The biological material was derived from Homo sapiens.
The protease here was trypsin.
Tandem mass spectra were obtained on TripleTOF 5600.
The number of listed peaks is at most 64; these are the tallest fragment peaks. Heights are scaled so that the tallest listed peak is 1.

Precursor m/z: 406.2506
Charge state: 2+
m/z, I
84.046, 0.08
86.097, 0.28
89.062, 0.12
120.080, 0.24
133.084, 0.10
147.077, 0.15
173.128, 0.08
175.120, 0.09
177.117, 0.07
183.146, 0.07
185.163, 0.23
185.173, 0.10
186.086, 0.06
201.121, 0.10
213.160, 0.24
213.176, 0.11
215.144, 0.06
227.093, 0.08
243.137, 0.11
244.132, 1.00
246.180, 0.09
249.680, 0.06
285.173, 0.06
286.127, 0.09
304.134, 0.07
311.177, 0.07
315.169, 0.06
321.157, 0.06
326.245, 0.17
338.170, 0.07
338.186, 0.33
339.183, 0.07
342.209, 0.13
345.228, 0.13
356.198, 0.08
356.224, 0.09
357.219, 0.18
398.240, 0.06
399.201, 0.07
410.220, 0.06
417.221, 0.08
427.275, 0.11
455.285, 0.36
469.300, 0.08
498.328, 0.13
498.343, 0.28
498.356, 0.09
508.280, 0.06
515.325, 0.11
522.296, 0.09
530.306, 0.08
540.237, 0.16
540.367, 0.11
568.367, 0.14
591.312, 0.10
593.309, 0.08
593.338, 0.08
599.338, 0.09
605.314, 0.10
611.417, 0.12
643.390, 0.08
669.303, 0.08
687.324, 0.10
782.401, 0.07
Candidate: IVLELPQ
Certainty: 0.98
Chemical formula: C38H66N8O11 | Precursor mass error: +1.9 ppm | Explained intensity: 35% | Backbone bonds with an ion: 5 of 6 | Protein match: Quinone oxidoreductase PIG3 (TP53I3, Q53FA7) | Protein positions: 326-332
Annotated peaks: y1 +Q 147.077, y2 +P 244.132, y3 +L 357.219, y5 +LE 599.338, b2 +IV 213.160, b3 +L 326.245, b4 +E 455.285, b5 +L 568.367, a2 185.163, Imm-L/I 86.097